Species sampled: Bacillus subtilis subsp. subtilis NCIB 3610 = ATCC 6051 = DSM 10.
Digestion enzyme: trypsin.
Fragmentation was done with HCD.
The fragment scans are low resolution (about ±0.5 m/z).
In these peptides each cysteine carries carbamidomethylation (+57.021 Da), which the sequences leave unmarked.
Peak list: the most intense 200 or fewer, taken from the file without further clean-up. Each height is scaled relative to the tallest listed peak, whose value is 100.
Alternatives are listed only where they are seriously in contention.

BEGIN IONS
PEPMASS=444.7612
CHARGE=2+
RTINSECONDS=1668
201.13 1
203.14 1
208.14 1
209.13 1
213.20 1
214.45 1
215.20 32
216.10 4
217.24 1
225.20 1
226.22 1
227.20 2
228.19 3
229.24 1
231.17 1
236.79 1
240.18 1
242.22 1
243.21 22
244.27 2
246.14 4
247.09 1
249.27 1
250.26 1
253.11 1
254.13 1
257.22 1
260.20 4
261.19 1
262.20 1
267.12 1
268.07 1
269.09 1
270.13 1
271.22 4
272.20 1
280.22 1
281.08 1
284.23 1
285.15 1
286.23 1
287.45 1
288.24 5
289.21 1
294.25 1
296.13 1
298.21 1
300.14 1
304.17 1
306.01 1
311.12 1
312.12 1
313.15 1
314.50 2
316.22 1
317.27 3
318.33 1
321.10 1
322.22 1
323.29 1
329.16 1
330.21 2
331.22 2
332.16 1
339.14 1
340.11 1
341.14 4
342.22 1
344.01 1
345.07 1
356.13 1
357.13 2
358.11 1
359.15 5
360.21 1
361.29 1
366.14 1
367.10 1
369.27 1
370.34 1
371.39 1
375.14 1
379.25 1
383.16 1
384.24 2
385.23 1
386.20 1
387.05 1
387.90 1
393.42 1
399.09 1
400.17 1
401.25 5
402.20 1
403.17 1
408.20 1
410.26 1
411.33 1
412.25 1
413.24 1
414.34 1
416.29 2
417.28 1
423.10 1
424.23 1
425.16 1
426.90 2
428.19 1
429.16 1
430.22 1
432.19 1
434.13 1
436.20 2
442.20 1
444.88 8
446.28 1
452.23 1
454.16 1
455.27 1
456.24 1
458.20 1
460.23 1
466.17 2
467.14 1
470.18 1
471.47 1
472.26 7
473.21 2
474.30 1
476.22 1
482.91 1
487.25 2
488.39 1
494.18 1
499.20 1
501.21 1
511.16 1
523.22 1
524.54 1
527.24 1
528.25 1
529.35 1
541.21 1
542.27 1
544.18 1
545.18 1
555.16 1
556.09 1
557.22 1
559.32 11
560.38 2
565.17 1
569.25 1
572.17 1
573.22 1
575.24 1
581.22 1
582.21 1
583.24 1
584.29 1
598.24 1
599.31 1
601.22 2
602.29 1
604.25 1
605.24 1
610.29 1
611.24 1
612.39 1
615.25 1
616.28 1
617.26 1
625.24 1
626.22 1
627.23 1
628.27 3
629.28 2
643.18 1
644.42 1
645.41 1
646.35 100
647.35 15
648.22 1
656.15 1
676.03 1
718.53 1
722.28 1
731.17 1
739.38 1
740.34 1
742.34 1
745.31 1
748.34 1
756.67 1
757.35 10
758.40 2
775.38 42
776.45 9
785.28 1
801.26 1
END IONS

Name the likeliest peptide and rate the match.
IESSALIR
Est. probability: 0.99
Competing matches: none found

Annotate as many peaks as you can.
* 215.20 = a2
* 243.21 = b2
* 288.24 = y2
* 384.24 = y3-NH3
* 401.25 = y3
* 402.20 = y3 isotope
* 472.26 = y4
* 473.21 = y4 isotope
* 559.32 = y5
* 560.38 = y5 isotope
* 601.22 = b6
* 602.29 = b6 isotope
* 628.27 = y6-H2O
* 646.35 = y6
* 647.35 = y6 isotope
* 757.35 = y7-H2O
* 775.38 = y7
* 776.45 = y7 isotope

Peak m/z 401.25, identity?
That peak, m/z 401.25, is y3: the last 3 residues (LIR), charge 1+.

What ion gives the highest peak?
The peak at m/z 646.35 is y6: the last 6 residues (SSALIR), charge 1+.

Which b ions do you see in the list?
b2 and b6.